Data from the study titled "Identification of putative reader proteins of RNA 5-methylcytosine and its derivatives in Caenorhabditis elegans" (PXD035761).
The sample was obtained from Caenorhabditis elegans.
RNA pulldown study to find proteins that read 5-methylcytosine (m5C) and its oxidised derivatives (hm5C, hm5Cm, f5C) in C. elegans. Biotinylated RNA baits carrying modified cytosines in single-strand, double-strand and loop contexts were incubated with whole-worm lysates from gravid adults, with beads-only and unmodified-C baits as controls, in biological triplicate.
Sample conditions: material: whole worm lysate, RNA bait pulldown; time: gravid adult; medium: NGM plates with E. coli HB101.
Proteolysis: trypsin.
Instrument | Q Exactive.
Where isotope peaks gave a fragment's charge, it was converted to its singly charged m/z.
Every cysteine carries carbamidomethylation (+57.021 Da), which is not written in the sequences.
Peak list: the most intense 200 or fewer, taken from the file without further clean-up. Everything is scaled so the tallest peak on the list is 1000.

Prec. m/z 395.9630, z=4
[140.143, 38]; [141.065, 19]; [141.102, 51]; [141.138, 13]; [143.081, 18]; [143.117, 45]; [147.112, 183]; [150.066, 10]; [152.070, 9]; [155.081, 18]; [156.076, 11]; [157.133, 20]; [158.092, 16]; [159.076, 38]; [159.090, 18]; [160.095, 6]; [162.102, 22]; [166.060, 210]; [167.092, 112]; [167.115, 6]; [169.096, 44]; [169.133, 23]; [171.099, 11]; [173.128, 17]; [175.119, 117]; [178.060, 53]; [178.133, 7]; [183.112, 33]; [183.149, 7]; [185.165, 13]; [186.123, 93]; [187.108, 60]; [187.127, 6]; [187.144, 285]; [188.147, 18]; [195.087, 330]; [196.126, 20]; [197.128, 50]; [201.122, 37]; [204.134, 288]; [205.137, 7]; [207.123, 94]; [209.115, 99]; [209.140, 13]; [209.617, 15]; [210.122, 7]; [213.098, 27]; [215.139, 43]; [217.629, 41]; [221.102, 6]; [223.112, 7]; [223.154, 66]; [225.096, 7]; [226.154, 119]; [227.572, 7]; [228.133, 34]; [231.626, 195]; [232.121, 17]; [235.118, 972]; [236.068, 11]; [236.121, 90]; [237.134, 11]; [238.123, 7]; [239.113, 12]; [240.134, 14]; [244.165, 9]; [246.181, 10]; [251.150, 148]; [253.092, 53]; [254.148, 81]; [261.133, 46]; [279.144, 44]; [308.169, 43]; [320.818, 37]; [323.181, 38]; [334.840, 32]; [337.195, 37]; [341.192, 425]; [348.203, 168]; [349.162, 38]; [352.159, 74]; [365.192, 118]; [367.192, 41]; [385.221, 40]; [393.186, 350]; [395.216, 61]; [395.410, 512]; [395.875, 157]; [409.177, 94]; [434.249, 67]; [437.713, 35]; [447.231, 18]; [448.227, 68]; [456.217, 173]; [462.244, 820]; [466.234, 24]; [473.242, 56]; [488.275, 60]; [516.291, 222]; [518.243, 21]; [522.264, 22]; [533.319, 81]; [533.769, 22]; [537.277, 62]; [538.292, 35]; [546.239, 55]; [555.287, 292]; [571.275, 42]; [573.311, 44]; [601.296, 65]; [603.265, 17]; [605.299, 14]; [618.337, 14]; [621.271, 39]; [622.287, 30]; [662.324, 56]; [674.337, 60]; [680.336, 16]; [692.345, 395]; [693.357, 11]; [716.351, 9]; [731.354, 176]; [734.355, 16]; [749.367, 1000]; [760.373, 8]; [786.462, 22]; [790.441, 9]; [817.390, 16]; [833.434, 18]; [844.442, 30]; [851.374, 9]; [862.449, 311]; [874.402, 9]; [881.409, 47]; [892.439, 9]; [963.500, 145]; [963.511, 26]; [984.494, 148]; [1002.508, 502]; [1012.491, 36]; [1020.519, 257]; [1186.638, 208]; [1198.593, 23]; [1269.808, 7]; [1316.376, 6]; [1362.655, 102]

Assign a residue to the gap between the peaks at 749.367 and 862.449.
The observed gap, 113.082, agrees with the residue mass of leucine or isoleucine (L/I), 113.084.

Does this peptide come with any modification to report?
No, none to report.

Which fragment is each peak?
mz,ion
147.112,y1 +K
204.134,y2 +G
341.192,y3 +H
171.099,y3 2+
456.217,y4 +D
555.287,y5 +V
692.345,y6 +H
749.367,y7 +G
862.449,y8 +I
963.500,y9 +T
1020.519,y10 +G
235.118,b2 +PH
348.203,b3 +L
462.244,b4 +N
231.626,b4 2+
618.337,b6 +VG
186.123,y2-H2O
187.108,y2-NH3
323.181,y3-H2O
537.277,y5-H2O
674.337,y6-H2O
731.354,y7-H2O
844.442,y8-H2O
1002.508,y10-H2O
223.112,b4-NH3 2+
207.123,a2
434.249,a4
141.065,GT-H2O internal
159.076,GT internal
167.092,GH-CO internal
187.144,TI-CO internal
195.087,GH internal
197.128,TI-H2O internal
209.140,HV-CO internal
215.139,TI internal
223.154,HL-CO internal
225.096,DH-CO internal
228.133,LN internal
237.134,HV internal
251.150,HL internal
253.092,DH internal
308.169,IGH internal
352.159,HVD internal
365.192,HLN internal
187.127,y2-H2O 13C
188.147,TI-CO internal 13C
205.137,y2 13C
236.121,b2 13C

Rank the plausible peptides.
1. PHLNVGTIGHVDHGK - secure, 99%

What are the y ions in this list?
y1, y2, y3, y4, y5, y6, y7, y8, y9 and y10.

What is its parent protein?
Elongation factor Tu, mitochondrial (tufm-1, G5ECM6), residues 49 to 63; it is shared, with other genes numbering 1.

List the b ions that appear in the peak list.
b2, b3, b4 and b6.